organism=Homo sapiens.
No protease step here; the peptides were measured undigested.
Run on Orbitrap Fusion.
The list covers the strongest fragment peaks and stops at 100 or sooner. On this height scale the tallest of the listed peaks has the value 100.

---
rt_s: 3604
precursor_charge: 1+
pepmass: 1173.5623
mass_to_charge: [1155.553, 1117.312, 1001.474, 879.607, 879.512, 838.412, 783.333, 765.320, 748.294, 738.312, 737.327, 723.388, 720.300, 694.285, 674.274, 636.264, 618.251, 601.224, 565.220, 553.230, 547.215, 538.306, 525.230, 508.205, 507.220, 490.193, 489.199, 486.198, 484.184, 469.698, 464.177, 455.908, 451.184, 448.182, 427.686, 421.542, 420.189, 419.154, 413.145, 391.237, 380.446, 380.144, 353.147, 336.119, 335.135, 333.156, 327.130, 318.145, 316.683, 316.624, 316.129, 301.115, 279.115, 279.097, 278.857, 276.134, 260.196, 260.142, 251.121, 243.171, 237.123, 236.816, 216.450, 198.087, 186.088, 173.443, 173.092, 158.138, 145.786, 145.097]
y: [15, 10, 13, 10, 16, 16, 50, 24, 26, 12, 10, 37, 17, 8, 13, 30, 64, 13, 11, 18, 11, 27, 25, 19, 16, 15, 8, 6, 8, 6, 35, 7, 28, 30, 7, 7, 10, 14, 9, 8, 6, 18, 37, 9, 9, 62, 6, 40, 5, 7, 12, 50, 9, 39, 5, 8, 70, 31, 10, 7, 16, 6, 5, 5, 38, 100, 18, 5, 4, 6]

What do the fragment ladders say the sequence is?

The precursor at m/z 1173.5623, charge 1+, has a neutral mass of 1172.555 Da.

y fragments, read from the C-terminus, starting with one water and one proton (19.018):
y2 260.196: +241.178 = a mass that would fit K + L/I
y3 391.237: +131.041 = M
y4 538.306: +147.069 = F
y6 723.388: +185.082 = a mass that would fit A + N, or G + Q
y7 838.412: +115.024 = D
y8 1001.474: +163.062 = Y
MH+ exceeds the last y ion by 172.09, corresponding to a mass that would fit A + T

b series read N-terminus first; origin at a proton (1.007):
b2 173.092: +172.085 = a mass that would fit A + T
b4 451.184: +278.092 = a mass that would fit D + Y, or F + M, or M + M(+15.99)
b5 508.205: +57.021 = G
b6 636.264: +128.059 = Q
b7 783.333: +147.069 = F
Subtract the last b ion from the whole peptide (MH+, less water): 372.22 = unidentified residues

Result: [gap 172.085]YDGQFM[gap 241.178], incomplete where a mass is shown.

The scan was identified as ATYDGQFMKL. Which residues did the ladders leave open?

AT accounts for the 172.085 gap (calc. 172.085).
KL accounts for the 241.178 gap (calc. 241.179).
Its calculated mass is 1172.554 Da, and the precursor gives 1172.555.

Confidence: very strong
Assigned peaks:
* 260.196 = y2+
* 618.251 = b6-H2O+
* 333.156 = int GQF
* 783.333 = b7+
* 301.115 = int DGQ
* 723.388 = y6+
* 464.177 = int YDGQ
* 636.264 = b6+
* 448.182 = int DGQF
* 451.184 = b4+
* 538.306 = y4+
* 765.320 = b7-H2O+
* 508.205 = b5+
* 380.144 = int TYD
* 173.092 = b2+
* 838.412 = y7+
* 1155.553 = prec-H2O+
* 490.193 = b5-H2O+
* 1001.474 = y8+
* 336.119 = int YDG
* 391.237 = y3+
* 145.097 = a2+